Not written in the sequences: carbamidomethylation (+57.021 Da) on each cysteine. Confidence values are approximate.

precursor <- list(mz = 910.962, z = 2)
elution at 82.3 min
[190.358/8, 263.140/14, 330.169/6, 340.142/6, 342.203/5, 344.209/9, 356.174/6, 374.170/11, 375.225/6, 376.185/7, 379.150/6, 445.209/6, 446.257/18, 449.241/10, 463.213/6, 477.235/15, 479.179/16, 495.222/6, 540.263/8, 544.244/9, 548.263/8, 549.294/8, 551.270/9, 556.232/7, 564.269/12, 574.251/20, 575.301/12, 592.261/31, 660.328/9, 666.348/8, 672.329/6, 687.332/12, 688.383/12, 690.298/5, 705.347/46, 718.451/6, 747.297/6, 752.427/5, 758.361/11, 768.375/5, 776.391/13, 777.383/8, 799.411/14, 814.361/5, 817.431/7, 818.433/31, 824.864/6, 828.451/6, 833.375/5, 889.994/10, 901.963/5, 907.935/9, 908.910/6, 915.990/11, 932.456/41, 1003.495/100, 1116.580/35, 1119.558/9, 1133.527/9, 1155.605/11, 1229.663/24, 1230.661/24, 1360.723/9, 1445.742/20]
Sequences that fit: {"LDFSEILADEIEADLK": 0.99}
Chemical formula: C81H129N17O30 | Intensity explained: 64% | Bond coverage: 11 of 15 | Source protein: Probable nucleolar protein 5-2 (NOP5-2, Q9MAB3) | Protein's organism: Arabidopsis thaliana
Ions assigned:
| m/z | ion |
|---|---|
| 375.225 | y3 |
| 446.257 | y4 |
| 575.301 | y5 |
| 688.383 | y6 |
| 817.431 | y7 |
| 932.456 | y8 |
| 1003.495 | y9 |
| 1116.580 | y10 |
| 1229.663 | y11 |
| 1445.742 | y13 |
| 376.185 | b3 |
| 463.213 | b4 |
| 592.261 | b5 |
| 705.347 | b6 |
| 818.433 | b7 |
| 1133.527 | b10 |
| 799.411 | y7-H2O |
| 445.209 | b4-H2O |
| 574.251 | b5-H2O |
| 687.332 | b6-H2O |
| 564.269 | a5 |
| 901.963 | parent-H2O++ |
| 330.169 | int. SEI |
| 477.235 | int. FSEI |
| 479.179 | int. DFSE |
| 1230.661 | y11 13C |

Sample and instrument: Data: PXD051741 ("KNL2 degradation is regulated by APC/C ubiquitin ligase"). The sample was obtained from Arabidopsis thaliana. GS-tagged KNL2 was affinity-purified on IgG magnetic beads from PSB-D cell extracts, separated by SDS-PAGE, and the gel lanes were sliced and digested in-gel with trypsin. Peptides were run on a C18 nanoLC coupled to a maXis plus UHR-QTOF with DDA and CID. Experimental condition: extract: IgG bead affinity purification, in-gel tryptic digest. Enzymatic digestion was performed using trypsin. MS instrument: maXis.